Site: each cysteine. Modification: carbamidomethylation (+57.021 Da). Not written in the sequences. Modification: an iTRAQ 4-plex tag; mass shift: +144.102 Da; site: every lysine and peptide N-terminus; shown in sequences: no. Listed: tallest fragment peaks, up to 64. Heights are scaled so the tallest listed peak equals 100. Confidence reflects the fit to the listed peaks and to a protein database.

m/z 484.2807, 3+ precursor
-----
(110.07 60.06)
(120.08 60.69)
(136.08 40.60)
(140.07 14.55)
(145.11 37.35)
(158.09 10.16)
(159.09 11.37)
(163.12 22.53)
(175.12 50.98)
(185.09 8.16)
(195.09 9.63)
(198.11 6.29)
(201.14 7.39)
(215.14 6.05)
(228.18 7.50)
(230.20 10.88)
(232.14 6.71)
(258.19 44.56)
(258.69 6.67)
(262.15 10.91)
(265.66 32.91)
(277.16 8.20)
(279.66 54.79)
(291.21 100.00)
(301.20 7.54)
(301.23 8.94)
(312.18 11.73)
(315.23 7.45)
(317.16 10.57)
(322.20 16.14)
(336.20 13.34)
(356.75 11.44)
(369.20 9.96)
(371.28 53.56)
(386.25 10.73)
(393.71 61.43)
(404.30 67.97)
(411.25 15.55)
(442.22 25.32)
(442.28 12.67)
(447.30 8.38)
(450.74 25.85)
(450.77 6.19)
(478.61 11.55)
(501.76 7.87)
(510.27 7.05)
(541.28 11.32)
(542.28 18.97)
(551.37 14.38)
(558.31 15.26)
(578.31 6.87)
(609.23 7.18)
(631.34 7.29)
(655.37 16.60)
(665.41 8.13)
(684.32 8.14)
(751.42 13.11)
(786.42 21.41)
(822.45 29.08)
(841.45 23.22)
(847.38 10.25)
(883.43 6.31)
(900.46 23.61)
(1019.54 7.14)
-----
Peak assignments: y1 (291.21) | y2 (404.30) | y3 (551.37) | y4 (665.41) | b2(2+) (215.14) | b3 (558.31) | b3(2+) (279.66) | b4(2+) (336.20) | b5 (786.42) | b5(2+) (393.71) | b6 (900.46) | b6(2+) (450.74) | b3-17 (541.28) | b6-17 (883.43) | b6-17(2+) (442.22) | precursor-17(3+) (478.61) | immonium F (120.08) | whole tag (145.11)
Call: RQELDNFLK
Estimated confidence: 99%
Chemical formula: C59[13C]6H107N17[15N]2O18
Matched intensity: 44%
From protein: Protein FAM228B (Fam228b, Q497Q6)
Position in protein: 110-118
Species: Mus musculus
Order not shown by the fragments: R1-Q2

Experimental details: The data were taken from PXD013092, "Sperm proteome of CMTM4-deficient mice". The specimen is from Mus musculus. Experimental condition: material: sperm; itraq mix: Cmtm4 knockout and wild type. Proteins were subjected to digestion with trypsin. The instrument used was Q Exactive.